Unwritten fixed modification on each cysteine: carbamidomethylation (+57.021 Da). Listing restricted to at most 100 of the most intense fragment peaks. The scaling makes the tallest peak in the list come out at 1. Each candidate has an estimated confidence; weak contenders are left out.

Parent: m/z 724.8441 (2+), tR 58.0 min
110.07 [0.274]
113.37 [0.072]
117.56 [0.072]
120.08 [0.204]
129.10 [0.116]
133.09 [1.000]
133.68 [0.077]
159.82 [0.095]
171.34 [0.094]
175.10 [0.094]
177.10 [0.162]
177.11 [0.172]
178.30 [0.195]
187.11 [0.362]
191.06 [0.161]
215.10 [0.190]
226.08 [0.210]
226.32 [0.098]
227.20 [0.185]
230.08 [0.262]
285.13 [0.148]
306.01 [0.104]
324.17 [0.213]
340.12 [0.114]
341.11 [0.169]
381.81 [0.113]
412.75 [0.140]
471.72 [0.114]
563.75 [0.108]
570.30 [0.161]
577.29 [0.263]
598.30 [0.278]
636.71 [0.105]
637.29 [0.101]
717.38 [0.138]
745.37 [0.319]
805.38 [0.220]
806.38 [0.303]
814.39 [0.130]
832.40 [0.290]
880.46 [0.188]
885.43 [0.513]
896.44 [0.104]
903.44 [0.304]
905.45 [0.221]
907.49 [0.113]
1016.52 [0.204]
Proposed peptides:
1) DVFVHFSAIQNDG [99%]
Modified residues: none | Calculated mass: 1447.6732 Da | Precursor neutral mass: 1447.674 Da | Specificity: one end was not made by the enzyme | Order taken from the database: D1-V2, F3-H5, Q10-N11, D12-G13
Assignments: 110.07: imm. H, 120.08: imm. F, 187.11: a2, 191.06: y2, 215.10: b2, 570.30: a5, 598.30: b5, 745.37: b6, 814.39: b7-H2O, 832.40: b7, 885.43: b8-H2O, 903.44: b8, 1016.52: b9

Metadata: Cleaved with trypsin. Fragment spectra were generated by HCD and measured on Orbitrap Fusion Lumos.